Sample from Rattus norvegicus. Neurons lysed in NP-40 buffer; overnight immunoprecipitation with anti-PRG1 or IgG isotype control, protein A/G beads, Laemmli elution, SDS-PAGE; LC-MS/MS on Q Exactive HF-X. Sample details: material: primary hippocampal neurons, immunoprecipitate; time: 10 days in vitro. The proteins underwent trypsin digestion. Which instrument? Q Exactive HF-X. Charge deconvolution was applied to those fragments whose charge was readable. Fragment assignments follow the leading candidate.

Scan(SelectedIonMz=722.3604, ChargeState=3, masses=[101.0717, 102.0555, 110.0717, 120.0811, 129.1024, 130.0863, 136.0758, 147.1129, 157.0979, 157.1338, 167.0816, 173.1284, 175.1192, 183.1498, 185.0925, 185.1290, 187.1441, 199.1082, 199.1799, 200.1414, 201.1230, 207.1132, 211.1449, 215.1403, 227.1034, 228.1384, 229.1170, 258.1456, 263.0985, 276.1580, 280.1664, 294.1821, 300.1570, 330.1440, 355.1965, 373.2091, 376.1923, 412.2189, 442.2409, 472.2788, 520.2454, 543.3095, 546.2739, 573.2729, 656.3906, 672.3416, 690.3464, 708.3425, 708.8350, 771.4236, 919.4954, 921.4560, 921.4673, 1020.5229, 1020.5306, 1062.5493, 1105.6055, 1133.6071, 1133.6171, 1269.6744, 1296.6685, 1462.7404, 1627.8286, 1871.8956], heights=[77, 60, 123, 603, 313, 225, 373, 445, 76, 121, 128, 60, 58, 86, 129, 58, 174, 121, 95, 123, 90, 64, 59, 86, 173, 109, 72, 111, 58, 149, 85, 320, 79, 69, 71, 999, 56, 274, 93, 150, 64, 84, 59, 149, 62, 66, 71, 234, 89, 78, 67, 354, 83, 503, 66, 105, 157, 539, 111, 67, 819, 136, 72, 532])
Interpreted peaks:
- y1+ +K, 147.1129
- y2+ +F, 294.1821
- b4+, 442.2409
- b12++, 708.3425
- b14+ +LV, 1627.8286
- b16+ +ED, 1871.8956
- y1-H2O+, 129.1024
- y1-NH3+, 130.0863
- y4-H2O+, 520.2454
- Q immonium, 101.0717
- E immonium, 102.0555
- F immonium, 120.0811
Top hit: GRLDSELRNMQDLVEDFK (90%)
Mods: none
Chemical formula: C91H149N27O32S
Error: +0.5 ppm
Intensity explained: 27%
Bond coverage: 5 of 17
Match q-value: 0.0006
Taxon: Homo sapiens